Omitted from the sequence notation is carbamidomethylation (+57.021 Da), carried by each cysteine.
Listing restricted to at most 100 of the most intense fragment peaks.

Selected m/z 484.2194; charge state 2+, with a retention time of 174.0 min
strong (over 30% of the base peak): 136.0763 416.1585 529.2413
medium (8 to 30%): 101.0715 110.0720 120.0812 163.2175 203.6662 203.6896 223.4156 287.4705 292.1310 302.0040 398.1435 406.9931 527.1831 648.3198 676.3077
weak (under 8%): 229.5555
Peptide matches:
  GSFDEPTSK (60%)
Assigned peaks:
y6	676.3077
b3	292.1310
imm(F)	120.0812

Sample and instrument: Derived from Homo sapiens. The digesting enzyme was trypsin. Fragmentation type: HCD.